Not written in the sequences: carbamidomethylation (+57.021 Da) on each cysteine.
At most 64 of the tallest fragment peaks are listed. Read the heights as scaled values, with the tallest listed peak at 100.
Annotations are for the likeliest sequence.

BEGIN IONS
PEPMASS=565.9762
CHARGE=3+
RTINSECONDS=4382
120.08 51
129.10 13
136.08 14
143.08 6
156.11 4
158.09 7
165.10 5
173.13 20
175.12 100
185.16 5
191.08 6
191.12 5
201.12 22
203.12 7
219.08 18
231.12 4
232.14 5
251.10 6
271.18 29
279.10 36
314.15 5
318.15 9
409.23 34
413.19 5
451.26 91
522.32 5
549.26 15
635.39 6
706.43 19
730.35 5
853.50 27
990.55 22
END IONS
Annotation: 175.12 y1 +R | 409.23 y3 +PH | 522.32 y4 +L | 635.39 y5 +L | 706.43 y6 +A | 853.50 y7 +F | 990.55 y8 +H | 201.12 b2 +IS | 158.09 y1-NH3 | 314.15 b3-H2O | 173.13 a2 | 191.08 int(SM-CO) | 203.12 int(MV-CO) | 219.08 int(SM) | 231.12 int(MV) | 318.15 int(SMV) | 413.19 int(FQH) | 120.08 immonium F
Candidates: {"ISMVFQHFALLPHR": 0.99}
Chemical formula: C80H122N22O17S
Theoretical neutral mass: 1694.9079 Da
Precursor mass error: -0.7 ppm
Backbone bonds with an ion: 8 of 13
Measured neutral mass: 1694.907 Da

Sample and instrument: The biological source of the sample is Microbacterium sp. Sample details: strain: HG3. Digestion of the proteins employed trypsin. The experiment used Q Exactive HF as its mass spectrometer.